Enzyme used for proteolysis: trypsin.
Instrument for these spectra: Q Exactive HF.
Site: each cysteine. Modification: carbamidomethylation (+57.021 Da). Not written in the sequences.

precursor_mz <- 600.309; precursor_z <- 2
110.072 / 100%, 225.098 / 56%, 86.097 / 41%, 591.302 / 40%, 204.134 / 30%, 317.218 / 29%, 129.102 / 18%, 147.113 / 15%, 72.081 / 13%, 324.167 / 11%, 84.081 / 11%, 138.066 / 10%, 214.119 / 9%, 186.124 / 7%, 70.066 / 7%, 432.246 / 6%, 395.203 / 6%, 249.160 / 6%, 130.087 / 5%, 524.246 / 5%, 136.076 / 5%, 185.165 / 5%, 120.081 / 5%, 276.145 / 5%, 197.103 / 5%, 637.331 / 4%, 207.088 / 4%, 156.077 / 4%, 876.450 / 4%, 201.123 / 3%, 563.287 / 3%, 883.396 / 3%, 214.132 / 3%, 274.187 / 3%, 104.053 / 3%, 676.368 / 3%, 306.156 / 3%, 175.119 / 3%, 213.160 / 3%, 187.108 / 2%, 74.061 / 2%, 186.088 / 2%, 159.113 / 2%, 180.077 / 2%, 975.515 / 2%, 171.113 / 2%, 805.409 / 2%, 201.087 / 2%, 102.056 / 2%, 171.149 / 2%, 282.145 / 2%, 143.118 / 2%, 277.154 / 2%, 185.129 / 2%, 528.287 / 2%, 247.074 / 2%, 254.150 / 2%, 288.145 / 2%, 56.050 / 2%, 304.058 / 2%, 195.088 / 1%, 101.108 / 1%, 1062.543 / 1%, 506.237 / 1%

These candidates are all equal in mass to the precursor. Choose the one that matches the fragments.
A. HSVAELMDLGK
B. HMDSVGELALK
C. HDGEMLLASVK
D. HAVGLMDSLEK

Pick A, HSVAELMDLGK. Matched b and y ion counts: 17 for A, 2 for B, 2 for C and 3 for D.

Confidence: 99%
Fragment annotation: 147.113 -> y1 +K, 204.134 -> y2 +G, 317.218 -> y3 +L, 432.246 -> y4 +D, 563.287 -> y5 +M, 282.145 -> y5++, 676.368 -> y6 +L, 805.409 -> y7 +E, 876.450 -> y8 +A, 975.515 -> y9 +V, 1062.543 -> y10 +S, 225.098 -> b2 +HS, 324.167 -> b3 +V, 395.203 -> b4 +A, 524.246 -> b5 +E, 637.331 -> b6 +L, 883.396 -> b8 +MD, 129.102 -> y1-H2O, 130.087 -> y1-NH3, 186.124 -> y2-H2O, 187.108 -> y2-NH3, 207.088 -> b2-H2O, 306.156 -> b3-H2O, 506.237 -> b5-H2O, 197.103 -> a2, 591.302 -> p-H2O++, 143.118 -> internal VA-CO, 171.113 -> internal VA, 201.087 -> internal AE, 247.074 -> internal MD, 72.081 -> imm(V), 84.081 -> imm(K-NH3), 86.097 -> imm(L/I), 101.108 -> imm(K), 102.056 -> imm(E), 104.053 -> imm(M), 110.072 -> imm(H)